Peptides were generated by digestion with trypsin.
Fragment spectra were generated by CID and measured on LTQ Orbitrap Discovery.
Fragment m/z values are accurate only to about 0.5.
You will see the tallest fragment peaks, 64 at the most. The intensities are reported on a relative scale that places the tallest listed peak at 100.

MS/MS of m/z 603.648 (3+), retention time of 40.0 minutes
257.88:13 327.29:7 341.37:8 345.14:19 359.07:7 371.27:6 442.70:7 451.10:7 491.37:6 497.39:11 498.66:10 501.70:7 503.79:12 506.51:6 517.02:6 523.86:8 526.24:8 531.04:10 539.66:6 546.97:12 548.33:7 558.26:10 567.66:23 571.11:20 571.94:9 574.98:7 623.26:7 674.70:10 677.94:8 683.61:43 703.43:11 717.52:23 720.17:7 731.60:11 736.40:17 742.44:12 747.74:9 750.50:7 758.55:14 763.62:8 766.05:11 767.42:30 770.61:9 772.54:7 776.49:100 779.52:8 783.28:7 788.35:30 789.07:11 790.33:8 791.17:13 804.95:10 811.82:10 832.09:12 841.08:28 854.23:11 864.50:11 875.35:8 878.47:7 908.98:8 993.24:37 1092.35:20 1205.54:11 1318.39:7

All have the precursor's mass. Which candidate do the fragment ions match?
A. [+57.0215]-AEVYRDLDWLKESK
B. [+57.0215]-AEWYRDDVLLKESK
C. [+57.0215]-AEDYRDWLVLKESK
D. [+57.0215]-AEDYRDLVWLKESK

B, which is [+57.0215]-AEWYRDDVLLKESK.

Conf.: 0.85
Annotated peaks:
| m/z | ion |
|---|---|
| 257.88 | b2 |
| 345.14 | y3-H2O |
| 359.07 | y6++ |
| 491.37 | y4 |
| 497.39 | b7++ |
| 523.86 | y9++ |
| 546.97 | b8++ |
| 683.61 | y11++ |
| 717.52 | y6 |
| 767.42 | y12-H2O++ |
| 776.49 | y12++ |
| 779.52 | b12-H2O++ |
| 788.35 | b12++ |
| 832.09 | b13++ or y13-H2O++ |
| 841.08 | y13++ |
| 878.47 | b6 |
| 993.24 | b7 |
| 1092.35 | b8 |
| 1205.54 | b9 |
| 1318.39 | b10 |